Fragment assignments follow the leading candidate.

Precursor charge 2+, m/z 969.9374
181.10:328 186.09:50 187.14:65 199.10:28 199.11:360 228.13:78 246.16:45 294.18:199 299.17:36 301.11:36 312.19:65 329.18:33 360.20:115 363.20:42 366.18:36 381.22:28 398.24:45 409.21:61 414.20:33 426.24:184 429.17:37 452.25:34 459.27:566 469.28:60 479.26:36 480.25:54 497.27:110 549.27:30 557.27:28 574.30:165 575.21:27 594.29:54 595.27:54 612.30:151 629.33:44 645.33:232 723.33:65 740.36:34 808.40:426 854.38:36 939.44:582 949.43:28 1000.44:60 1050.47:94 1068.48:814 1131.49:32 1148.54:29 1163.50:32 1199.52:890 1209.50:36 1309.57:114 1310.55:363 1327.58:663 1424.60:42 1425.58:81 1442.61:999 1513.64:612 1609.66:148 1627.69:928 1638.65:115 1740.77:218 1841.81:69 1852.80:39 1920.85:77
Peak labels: 246.16 (y2), 360.20 (y3), 459.27 (y4), 574.30 (y5), 645.33 (y6), 808.40 (y7), 939.44 (y8), 1068.48 (y9), 1199.52 (y10), 1327.58 (y11), 1442.61 (y12), 1513.64 (y13), 1627.69 (y14), 1740.77 (y15), 1841.81 (y16), 199.11 (b2), 312.19 (b3), 426.24 (b4), 497.27 (b5), 612.30 (b6), 740.36 (b7), 1000.44 (b9), 1131.49 (b10), 557.27 (y5-NH3), 1050.47 (y9-H2O), 1309.57 (y11-H2O), 1310.55 (y11-NH3), 1424.60 (y12-H2O), 1425.58 (y12-NH3), 1609.66 (y14-H2O), 181.10 (b2-H2O), 294.18 (b3-H2O), 409.21 (b4-NH3), 479.26 (b5-H2O), 480.25 (b5-NH3), 594.29 (b6-H2O), 595.27 (b6-NH3), 723.33 (b7-NH3), 854.38 (b8-NH3), 398.24 (a4), 469.28 (a5), 186.09 (int NA), 228.13 (int IN), 299.17 (int INA), 301.11 (int NAD), 329.18 (int TIN), 414.20 (int INAD), 429.17 (int NADQ)
Suggested sequence: PTINADQMEMYADVNAR [near certain]
Monoisotopic mass: 1937.8611 Da
Precursor mass error: -0.5 ppm
Matched intensity: 94%
Bonds covered: 15 of 16
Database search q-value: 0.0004
From protein: Acetyl-CoA carboxylase (ACC1, Q00955)
Specificity: one end was not made by the enzyme
Residues the ladder does not order: A16-R17

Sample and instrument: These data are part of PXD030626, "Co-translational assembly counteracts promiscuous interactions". Sample organism: Saccharomyces cerevisiae. Protease: trypsin. Note that the instrument was Orbitrap Fusion Lumos. Fragments with a clear isotope pattern were recalculated as singly charged ions.